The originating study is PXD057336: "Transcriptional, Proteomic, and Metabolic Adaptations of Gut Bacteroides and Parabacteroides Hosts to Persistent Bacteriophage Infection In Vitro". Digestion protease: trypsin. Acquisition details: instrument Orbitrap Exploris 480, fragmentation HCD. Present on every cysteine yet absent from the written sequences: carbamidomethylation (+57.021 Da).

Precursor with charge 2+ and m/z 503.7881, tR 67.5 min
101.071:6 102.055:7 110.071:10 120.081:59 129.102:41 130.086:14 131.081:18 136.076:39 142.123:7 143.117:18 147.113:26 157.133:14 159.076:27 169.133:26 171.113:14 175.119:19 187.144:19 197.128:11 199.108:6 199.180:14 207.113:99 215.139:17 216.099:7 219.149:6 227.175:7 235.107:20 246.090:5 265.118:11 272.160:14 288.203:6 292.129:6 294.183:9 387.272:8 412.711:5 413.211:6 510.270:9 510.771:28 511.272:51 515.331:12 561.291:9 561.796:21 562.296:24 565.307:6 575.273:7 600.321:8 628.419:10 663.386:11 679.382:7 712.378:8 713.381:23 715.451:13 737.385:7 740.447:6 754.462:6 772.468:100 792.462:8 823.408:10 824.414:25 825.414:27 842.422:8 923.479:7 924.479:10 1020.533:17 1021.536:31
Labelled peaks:
175.12,y1 +R
288.20,y2 +L
387.27,y3 +V
515.33,y4 +Q
628.42,y5 +L
715.45,y6 +S
772.47,y7 +G
235.11,b2 +SF
292.13,b3 +G
754.46,y7-H2O
207.11,a2
101.07,imm. Q
120.08,imm. F
Candidates, best first:
1. SFGSLQVLR - 99%
Modifications: none | Molecular formula: C45H75N13O13 | Calculated mass: 1005.5607 Da | Error: +0.9 ppm | Bonds covered: 7 of 8 | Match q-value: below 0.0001 | Residues the ladder does not order: S1-F2